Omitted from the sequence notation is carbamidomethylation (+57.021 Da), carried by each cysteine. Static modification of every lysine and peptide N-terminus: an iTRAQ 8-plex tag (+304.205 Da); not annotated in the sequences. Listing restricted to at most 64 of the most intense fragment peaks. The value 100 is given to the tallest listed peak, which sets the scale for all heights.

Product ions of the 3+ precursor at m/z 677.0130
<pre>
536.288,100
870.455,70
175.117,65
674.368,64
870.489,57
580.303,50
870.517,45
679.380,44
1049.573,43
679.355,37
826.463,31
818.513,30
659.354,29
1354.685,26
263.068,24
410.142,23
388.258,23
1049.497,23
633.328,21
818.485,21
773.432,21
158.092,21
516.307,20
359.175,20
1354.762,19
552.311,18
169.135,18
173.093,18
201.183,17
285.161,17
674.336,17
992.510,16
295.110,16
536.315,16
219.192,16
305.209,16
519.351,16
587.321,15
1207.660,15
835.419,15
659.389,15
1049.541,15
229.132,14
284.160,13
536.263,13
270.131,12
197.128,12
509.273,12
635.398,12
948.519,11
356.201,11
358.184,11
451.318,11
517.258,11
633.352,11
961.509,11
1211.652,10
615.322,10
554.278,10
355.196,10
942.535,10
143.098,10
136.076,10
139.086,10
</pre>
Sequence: M(ox)GAVFM(ox)DAPVSGGVGAAR, probability 90%
Elemental formula: C79[13C]7H141N24[15N]O27S2 | Monoisotopic mass: 2028.0075 Da | Backbone bonds with an ion: 9 of 17 | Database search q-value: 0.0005 | Protein: 3-hydroxyisobutyrate dehydrogenase (HIBADH, A0ABI7XB76) | Organism: Felis catus | Order not shown by the fragments: M1-G2, M6-A8, G12-A17
Assigned peaks: y1-NH3+ 158.092 | y1+ 175.117 | y2-NH3+ 229.132 | int. PVS 284.160 | int. FM(ox)D 410.142 | b2+ 509.273 | a3+ 552.311 | b3+ 580.303 | y7+ 587.321 | y8+ 674.368 | b4+ 679.380 | y9+ 773.432 | b5+ 826.463 | y10+ 870.489

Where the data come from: Source organism: Felis catus. Enzyme: trypsin. Instrument of acquisition: TripleTOF 5600.